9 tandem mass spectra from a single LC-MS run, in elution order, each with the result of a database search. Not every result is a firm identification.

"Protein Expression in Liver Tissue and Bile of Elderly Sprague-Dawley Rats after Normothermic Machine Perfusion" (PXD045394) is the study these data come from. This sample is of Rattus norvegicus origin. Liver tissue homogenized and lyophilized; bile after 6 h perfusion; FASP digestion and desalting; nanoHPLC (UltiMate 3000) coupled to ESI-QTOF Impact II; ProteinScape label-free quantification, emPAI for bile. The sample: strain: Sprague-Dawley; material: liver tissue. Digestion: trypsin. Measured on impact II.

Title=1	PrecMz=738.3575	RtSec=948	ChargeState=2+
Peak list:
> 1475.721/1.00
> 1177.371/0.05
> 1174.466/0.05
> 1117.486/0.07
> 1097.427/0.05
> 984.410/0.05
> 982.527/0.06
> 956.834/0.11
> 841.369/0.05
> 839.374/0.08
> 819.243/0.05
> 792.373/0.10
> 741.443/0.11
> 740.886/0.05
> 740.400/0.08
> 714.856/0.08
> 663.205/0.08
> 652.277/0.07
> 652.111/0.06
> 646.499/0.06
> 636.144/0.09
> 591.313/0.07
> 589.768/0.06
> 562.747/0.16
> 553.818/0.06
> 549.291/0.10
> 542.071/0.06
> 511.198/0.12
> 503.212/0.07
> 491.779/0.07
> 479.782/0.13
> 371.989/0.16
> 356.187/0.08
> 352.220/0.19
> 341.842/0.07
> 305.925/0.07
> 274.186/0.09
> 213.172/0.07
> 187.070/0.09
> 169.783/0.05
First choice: FRPGDEHHPEVR
How sure: tentative
Assignments: y2 274.186 | b7 839.374 | precursor 1475.721

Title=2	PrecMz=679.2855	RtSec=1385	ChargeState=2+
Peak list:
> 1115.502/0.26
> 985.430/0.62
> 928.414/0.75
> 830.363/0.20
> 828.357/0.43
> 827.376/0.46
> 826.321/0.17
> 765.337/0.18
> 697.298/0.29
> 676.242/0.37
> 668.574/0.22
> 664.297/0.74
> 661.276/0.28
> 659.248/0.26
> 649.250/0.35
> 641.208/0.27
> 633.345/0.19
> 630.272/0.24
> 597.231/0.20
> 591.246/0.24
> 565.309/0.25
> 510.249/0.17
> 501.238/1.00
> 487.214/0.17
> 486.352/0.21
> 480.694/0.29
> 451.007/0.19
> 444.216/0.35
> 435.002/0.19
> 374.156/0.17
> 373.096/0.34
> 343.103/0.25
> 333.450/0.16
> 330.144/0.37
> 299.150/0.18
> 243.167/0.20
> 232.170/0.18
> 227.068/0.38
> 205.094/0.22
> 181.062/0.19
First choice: ENEGTYYGPDGR
How sure: confident
Assignments: y4 444.216 | y5 501.238 | y6 664.297 | y7 827.376 | y8 928.414 | y9 985.430 | y3-NH3 330.144 | b2-NH3 227.068 | b6-H2O 676.242

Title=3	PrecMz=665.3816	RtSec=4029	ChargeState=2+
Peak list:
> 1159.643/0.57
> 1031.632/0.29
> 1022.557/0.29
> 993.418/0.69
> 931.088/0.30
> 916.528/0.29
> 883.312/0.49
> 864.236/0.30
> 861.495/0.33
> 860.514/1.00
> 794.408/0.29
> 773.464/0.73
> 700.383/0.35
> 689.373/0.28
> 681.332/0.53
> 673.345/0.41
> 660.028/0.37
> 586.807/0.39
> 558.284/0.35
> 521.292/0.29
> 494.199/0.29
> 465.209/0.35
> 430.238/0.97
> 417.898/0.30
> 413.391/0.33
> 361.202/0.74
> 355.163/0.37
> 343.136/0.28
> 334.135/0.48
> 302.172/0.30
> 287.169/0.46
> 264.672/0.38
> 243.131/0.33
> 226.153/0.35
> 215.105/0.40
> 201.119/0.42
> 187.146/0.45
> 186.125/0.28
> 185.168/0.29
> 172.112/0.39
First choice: AVEGLSTLVVDVK
How sure: fairly confident
Assignments: y3 361.202 | y7 773.464 | y8 860.514 | y11 1159.643

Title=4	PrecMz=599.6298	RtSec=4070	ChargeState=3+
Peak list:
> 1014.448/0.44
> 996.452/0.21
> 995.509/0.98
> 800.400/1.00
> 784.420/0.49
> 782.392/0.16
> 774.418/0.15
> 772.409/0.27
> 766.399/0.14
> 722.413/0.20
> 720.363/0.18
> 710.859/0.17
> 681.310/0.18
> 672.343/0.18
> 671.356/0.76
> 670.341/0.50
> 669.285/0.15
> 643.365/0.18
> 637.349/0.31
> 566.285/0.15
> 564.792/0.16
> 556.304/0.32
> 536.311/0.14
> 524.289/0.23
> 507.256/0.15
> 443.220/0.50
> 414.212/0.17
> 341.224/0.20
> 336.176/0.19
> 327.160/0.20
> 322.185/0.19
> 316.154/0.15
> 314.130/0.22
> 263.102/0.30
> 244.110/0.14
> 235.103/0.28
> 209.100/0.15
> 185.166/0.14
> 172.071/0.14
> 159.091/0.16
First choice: FDYKDPTFLNLMHR
How sure: fairly confident
Assignments: y3 443.220 | y4 556.304 | y5 670.341 | y9^2 564.792 | b2 263.102 | b5 669.285 | b8 1014.448 | y5-NH3^2 327.160 | y6-NH3 766.399 | b8-H2O 996.452

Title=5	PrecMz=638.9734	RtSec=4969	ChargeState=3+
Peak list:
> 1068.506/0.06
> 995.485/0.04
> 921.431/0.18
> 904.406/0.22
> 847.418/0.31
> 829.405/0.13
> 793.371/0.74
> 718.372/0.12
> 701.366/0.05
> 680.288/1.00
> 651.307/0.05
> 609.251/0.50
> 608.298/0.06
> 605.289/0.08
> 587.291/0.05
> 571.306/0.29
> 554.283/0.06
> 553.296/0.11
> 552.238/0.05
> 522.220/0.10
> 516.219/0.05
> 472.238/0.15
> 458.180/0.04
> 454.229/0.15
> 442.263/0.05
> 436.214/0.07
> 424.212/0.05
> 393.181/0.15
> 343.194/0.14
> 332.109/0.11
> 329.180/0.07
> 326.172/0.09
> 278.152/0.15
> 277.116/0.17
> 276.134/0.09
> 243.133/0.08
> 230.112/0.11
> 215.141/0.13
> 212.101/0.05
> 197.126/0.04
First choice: ELTQVFEFQLASEDMK
How sure: confident
Assignments: y2 278.152 | y3 393.181 | y4 522.220 | y5 609.251 | y6 680.288 | y7 793.371 | y8 921.431 | y9 1068.506 | b2 243.133 | b4 472.238 | b5 571.306 | b6 718.372 | b7 847.418 | y8-NH3 904.406 | b3-H2O 326.172 | b4-H2O 454.229 | b5-H2O 553.296 | b5-NH3 554.283 | b7-H2O 829.405 | a2 215.141 | int(TQ-H2O) 212.101 | int(TQ) 230.112 | int(FQ) 276.134 | int(FE) 277.116 | int(TQV) 329.180 | int(SED) 332.109 | int(LTQ) 343.194 | int(LTQV) 442.263

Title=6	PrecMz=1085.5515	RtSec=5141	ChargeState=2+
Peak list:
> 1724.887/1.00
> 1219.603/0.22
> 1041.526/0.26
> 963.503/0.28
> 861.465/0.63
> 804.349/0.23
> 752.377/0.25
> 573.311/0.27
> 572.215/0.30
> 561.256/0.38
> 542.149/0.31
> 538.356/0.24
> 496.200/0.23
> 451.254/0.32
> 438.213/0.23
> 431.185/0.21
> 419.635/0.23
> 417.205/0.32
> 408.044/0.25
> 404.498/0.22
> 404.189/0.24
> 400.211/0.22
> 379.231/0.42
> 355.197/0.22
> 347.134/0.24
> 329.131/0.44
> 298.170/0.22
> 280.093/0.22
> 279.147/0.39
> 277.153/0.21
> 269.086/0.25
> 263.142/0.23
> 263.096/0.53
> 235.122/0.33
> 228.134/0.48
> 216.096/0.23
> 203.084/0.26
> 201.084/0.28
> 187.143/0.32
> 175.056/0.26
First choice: MAGSVPPALQLEDLTTLEER
How sure: tentative
Assignments: y7 861.465 | y15 1724.887 | b2 203.084 | b4 347.134 | b4-H2O 329.131 | int(AGS) 216.096 | int(PPAL) 379.231

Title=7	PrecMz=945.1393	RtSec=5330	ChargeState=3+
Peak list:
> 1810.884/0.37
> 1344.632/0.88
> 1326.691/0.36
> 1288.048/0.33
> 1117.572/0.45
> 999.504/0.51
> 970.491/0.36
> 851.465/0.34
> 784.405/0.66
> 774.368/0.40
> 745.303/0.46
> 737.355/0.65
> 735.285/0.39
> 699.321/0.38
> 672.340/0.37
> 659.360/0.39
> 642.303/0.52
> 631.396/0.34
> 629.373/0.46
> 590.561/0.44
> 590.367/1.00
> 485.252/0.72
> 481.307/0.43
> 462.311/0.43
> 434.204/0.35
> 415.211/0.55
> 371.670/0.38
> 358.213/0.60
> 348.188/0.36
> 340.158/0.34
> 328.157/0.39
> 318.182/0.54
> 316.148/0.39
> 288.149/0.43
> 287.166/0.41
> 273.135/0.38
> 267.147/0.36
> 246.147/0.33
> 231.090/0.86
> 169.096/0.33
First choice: RAEDGIVLDFPLYPTFPQDFHEVK
How sure: fairly confident
Assignments: y5 659.360 | y6 774.368 | y8 999.504 | y11 1344.632 | b9^2 485.252 | b12 1326.691 | b3-NH3 340.158

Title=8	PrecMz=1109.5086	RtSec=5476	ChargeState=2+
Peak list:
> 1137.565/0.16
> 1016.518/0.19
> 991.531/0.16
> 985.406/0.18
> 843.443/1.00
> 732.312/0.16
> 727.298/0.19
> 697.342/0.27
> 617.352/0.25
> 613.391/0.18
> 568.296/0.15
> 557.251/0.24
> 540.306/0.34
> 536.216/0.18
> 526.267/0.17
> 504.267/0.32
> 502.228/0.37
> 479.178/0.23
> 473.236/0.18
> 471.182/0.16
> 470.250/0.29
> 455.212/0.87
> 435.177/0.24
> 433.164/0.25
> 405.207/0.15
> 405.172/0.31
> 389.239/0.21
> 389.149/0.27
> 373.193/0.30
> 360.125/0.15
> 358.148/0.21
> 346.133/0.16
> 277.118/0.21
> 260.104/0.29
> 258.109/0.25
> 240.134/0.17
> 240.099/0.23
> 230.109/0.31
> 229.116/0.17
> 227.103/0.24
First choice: IMQEFESDTFFPEIDLEK
How sure: fairly confident
Assignments: y3 389.239 | y4 504.267 | y5 617.352 | y7 843.443 | y9 1137.565 | b3 373.193 | b4 502.228 | int(MQE) 389.149 | int(PEID) 455.212 | int(FESD) 479.178 | int(MQEF) 536.216 | int(PEIDL) 568.296 | int(PEIDLE) 697.342

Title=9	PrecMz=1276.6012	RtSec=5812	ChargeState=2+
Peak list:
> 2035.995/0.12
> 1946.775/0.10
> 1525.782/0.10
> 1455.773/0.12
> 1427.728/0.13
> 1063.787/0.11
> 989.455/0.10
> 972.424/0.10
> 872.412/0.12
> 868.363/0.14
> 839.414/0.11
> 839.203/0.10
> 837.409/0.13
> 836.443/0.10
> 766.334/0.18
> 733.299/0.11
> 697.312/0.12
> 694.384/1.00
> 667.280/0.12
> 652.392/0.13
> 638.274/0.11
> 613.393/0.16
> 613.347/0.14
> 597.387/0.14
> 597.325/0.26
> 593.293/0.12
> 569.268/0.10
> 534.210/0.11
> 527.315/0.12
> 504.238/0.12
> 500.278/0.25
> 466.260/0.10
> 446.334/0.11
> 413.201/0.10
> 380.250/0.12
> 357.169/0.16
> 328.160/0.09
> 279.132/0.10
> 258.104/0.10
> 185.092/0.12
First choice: IGDSTFYEDAAEFEGLLPPPEVR
How sure: tentative
Assignments: y4 500.278 | y5 597.325 | y6 694.384 | b7-H2O 766.334